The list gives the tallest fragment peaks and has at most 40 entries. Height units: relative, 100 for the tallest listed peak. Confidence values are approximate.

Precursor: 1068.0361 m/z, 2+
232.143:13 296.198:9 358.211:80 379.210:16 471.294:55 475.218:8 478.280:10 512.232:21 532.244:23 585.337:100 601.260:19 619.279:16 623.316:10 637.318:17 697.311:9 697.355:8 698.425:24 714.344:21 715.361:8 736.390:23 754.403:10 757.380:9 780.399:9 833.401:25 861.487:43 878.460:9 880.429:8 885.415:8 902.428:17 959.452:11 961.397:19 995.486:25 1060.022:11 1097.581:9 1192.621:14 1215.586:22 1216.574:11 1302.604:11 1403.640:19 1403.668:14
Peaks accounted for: 296.198 -> b3-H2O+ | 358.211 -> y3+ | 471.294 -> y4+ | 585.337 -> y5+ | 698.425 -> y6+ | 736.390 -> b7-H2O+ | 754.403 -> b7+ | 861.487 -> y7+ | 878.460 -> b9-H2O+ | 902.428 -> y16-H2O++
Peptide: LTVPDDIAANC[+47.9847]IYLNIPNK
How sure: doubtful, 35%

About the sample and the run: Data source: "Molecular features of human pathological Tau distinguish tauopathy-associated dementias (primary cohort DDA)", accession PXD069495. This one is from Homo sapiens. Sample conditions: material: cerebral cortex; clinical group: Alzheimer disease; extract: sarkosyl-insoluble fraction. Proteins were subjected to digestion with trypsin. MS/MS acquired on timsTOF Pro.